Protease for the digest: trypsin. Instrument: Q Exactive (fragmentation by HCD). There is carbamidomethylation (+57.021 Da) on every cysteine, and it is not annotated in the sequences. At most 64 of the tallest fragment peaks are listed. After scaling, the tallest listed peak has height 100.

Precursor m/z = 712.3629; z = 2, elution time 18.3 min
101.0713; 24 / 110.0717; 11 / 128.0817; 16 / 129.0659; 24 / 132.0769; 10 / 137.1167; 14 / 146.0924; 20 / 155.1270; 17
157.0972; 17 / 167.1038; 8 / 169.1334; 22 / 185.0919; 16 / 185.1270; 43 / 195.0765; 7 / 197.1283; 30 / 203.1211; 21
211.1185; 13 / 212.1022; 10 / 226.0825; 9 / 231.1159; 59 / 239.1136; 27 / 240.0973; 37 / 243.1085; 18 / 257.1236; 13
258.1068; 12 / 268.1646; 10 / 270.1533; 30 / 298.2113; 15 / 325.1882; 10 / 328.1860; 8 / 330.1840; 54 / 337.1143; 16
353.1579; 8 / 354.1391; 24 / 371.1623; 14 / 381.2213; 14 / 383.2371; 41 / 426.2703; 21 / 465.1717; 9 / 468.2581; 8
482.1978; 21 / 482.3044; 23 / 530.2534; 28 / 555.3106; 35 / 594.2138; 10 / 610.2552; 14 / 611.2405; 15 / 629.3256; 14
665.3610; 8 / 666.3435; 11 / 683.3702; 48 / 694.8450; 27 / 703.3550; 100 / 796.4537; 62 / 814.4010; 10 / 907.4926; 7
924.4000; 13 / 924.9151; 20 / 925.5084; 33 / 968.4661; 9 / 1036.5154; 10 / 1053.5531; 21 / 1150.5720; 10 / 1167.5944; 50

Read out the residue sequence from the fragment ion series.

With a charge of 2+, the precursor at m/z 712.3629 amounts to 1422.711 Da as a neutral molecule.

y series, C-terminal end first, starting from the mass of water plus a proton (19.018):
y1 185.1270: +166.1092 = R(+10.01)
y2 298.2113: +113.0843 = L/I
y3 426.2703: +128.0590 = Q
y4 555.3106: +129.0403 = E
y5 683.3702: +128.0596 = Q
y6 796.4537: +113.0835 = L/I
y8 1053.5531: +257.0994 = a gap, perhaps A + W, or C(+57.02) + P, or E + Q
y9 1167.5944: +114.0413 = N
From the last y ion to the whole peptide (MH+): 256.12 = perhaps Q + Q

The b ions, taken from the N-terminus, build up from a proton (1.007):
b2 257.1236: +256.1163 = perhaps Q + Q
b3 371.1623: +114.0387 = N

So far the sequence reads [gap 256.1163]N[gap 257.0994]LQEQLR[Label:13C(6)15N(4)], with masses in place of the unread parts. Read L as L or I.

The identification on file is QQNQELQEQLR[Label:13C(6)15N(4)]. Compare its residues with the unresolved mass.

The gap of 256.1163 is QQ, calculated 256.117.
The gap of 257.0994 is QE, calculated 257.101.
Total: 1422.709 Da calculated, 1422.711 Da from the precursor.

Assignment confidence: 99%
Peak assignments:
101.0713: a1
185.1270: y1
239.1136: b2-H2O
240.0973: b2-NH3
243.1085: QN internal
257.1236: b2
258.1068: QE internal
298.2113: y2
353.1579: b3-H2O
354.1391: b3-NH3
371.1623: b3
426.2703: y3
482.1978: b4-NH3
555.3106: y4
610.2552: b5-H2O
611.2405: b5-NH3
665.3610: y5-H2O
666.3435: y5-NH3
683.3702: y5
703.3550: p-H2O++
796.4537: y6
907.4926: y7-H2O
1053.5531: y8
1150.5720: y9-NH3
1167.5944: y9